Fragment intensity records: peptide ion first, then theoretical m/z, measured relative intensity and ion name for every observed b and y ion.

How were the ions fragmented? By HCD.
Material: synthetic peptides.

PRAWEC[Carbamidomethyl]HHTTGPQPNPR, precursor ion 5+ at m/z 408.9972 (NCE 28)
136.589, 3.4 [y2++]; 175.119, 17.1 [y1]; 242.137, 32.9 [y4++]; 254.161, 3.5 [b2]; 256.142, 2.5 [b4++];
272.172, 69.3 [y2]; 320.664, 2.4 [b5++]; 386.215, 16.3 [y3]; 392.510, 1.3 [b9+++]; 426.193, 5.2 [b10+++];
445.200, 64.9 [b11+++]; 469.208, 3.5 [b7++]; 477.551, 5.9 [b12+++]; 483.267, 100.0 [y4]; 510.900, 1.4 [y13+++];
511.278, 2.2 [b4]; 520.237, 3.1 [b13+++]; 537.738, 13.2 [b8++]; 588.262, 7.3 [b9++]; 638.786, 7.0 [b10++];
640.320, 5.4 [b5]; 667.296, 80.5 [b11++]; 715.823, 1.6 [b12++]; 937.410, 7.5 [b7]

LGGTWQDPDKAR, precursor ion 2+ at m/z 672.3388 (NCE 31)
171.113, 6.4 [b2]; 175.119, 9.7 [y1]; 228.134, 7.4 [b3]; 246.156, 6.5 [y2]; 329.182, 9.0 [b4];
374.251, 23.2 [y3]; 415.212, 2.2 [y7++]; 489.278, 2.5 [y4]; 508.251, 21.4 [y8++]; 515.261, 5.4 [b5];
549.764, 2.4 [b10++]; 558.775, 15.1 [y9++]; 585.283, 0.6 [b11++]; 586.331, 100.0 [y5]; 587.286, 19.3 [y10++];
615.797, 37.9 [y11++]; 643.320, 3.3 [b6]; 701.358, 37.6 [y6]; 758.347, 10.5 [b7]; 829.416, 39.9 [y7];
970.427, 2.5 [b9]; 1015.496, 24.0 [y8]; 1098.521, 1.2 [b10]; 1116.543, 2.3 [y9]; 1169.559, 2.2 [b11];
1173.565, 3.5 [y10]; 1230.586, 4.4 [y11]

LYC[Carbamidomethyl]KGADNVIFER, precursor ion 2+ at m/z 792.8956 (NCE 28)
175.119, 8.8 [y1]; 277.155, 14.0 [b2]; 304.162, 2.8 [y2]; 437.185, 26.9 [b3]; 451.230, 14.9 [y3];
511.242, 0.5 [b9++]; 564.314, 10.2 [y4]; 565.280, 4.2 [b4]; 574.807, 18.8 [y10++]; 622.302, 4.6 [b5];
654.822, 84.8 [y11++]; 663.382, 3.8 [y5]; 693.339, 5.1 [b6]; 736.354, 27.9 [y12++]; 777.425, 23.3 [y6];
808.366, 10.1 [b7]; 892.452, 15.7 [y7]; 922.409, 0.6 [b8]; 963.489, 16.3 [y8]; 1020.511, 100.0 [y9];
1134.561, 4.8 [b10]; 1148.606, 27.8 [y10]; 1281.630, 0.8 [b11]; 1308.636, 14.5 [y11]; 1410.672, 1.9 [b12]

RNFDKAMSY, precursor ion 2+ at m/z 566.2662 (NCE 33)
182.081, 44.3 [y1]; 267.127, 0.5 [b4++]; 269.113, 100.0 [y2]; 271.151, 4.9 [b2]; 331.174, 4.2 [b5++];
366.693, 54.1 [b6++]; 400.154, 9.2 [y3]; 418.220, 36.6 [b3]; 432.213, 39.7 [b7++]; 471.191, 0.9 [y4];
475.729, 24.5 [b8++]; 488.216, 0.2 [y8++]; 533.247, 68.0 [b4]; 599.286, 3.9 [y5]; 661.342, 36.6 [b5];
732.379, 41.2 [b6]; 861.381, 0.5 [y7]; 863.419, 29.6 [b7]; 950.451, 2.5 [b8]; 975.424, 0.8 [y8]

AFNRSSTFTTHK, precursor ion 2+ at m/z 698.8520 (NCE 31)
147.113, 19.6 [y1]; 219.113, 6.6 [b2]; 284.172, 54.4 [y2]; 385.219, 18.7 [y3]; 456.222, 2.7 [b8++];
486.267, 13.0 [y4]; 489.257, 6.2 [b4]; 506.746, 6.1 [b9++]; 589.799, 3.2 [y10++]; 625.799, 30.8 [b11++];
633.336, 6.3 [y5]; 663.321, 6.8 [b6]; 663.333, 6.8 [y11++]; 734.383, 2.5 [y6]; 764.369, 12.2 [b7];
821.415, 3.8 [y7]; 908.447, 8.7 [y8]; 911.437, 23.7 [b8]; 1012.485, 29.8 [b9]; 1113.532, 100.0 [b10];
1250.591, 21.3 [b11]

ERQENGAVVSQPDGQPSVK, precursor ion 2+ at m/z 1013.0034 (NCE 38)
147.113, 12.5 [y1]; 246.181, 23.2 [y2]; 333.213, 12.9 [y3]; 430.266, 100.0 [y4]; 543.252, 4.1 [b4];
615.346, 24.1 [y6]; 785.354, 12.4 [b7]; 827.426, 25.3 [y8]; 884.422, 24.2 [b8]; 955.484, 21.3 [y9];
983.490, 30.4 [b9]; 1042.516, 12.5 [y10]; 1070.522, 13.6 [b10]; 1198.581, 43.8 [b11]; 1410.661, 23.8 [b13];
1467.682, 4.8 [b14]; 1595.741, 12.7 [b15]

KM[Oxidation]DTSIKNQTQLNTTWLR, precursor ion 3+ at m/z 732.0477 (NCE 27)
175.119, 51.3 [y1]; 276.138, 11.0 [b2]; 288.203, 21.9 [y2]; 391.165, 17.2 [b3]; 467.737, 14.5 [b8++];
474.282, 16.3 [y3]; 516.285, 8.2 [y8++]; 531.766, 26.8 [b9++]; 575.330, 23.6 [y4]; 579.244, 13.6 [b5];
582.290, 19.3 [b10++]; 646.319, 24.6 [b11++]; 676.378, 50.6 [y5]; 692.328, 40.3 [b6]; 702.861, 20.3 [b12++];
751.907, 41.8 [y12++]; 790.421, 100.0 [y6]; 820.423, 21.3 [b7]; 851.965, 16.6 [y14++]; 902.489, 24.8 [y15++];
903.505, 87.9 [y7]; 960.003, 51.9 [y16++]; 1031.563, 60.1 [y8]; 1033.520, 54.4 [y17++]; 1062.525, 9.6 [b9];
1132.611, 42.8 [y9]; 1260.670, 14.9 [y10]

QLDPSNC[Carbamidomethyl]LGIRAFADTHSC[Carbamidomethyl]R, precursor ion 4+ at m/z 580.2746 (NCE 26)
175.119, 1.3 [y1]; 242.150, 8.3 [b2]; 280.124, 4.0 [y4++]; 330.648, 42.3 [y5++]; 357.177, 5.4 [b3];
422.182, 9.2 [y3]; 445.219, 0.9 [y11+++]; 464.226, 5.3 [y12+++]; 501.921, 1.6 [y13+++]; 555.265, 8.1 [y14+++];
559.241, 2.4 [y4]; 593.279, 10.1 [y15+++]; 610.783, 0.9 [y10++]; 622.290, 20.6 [y16+++]; 654.641, 100.0 [y17+++];
655.305, 49.6 [b6]; 692.983, 38.9 [y18+++]; 695.836, 8.7 [y12++]; 752.378, 5.9 [y13++]; 832.393, 7.1 [y14++];
889.415, 7.0 [y15++]; 932.931, 7.2 [y16++]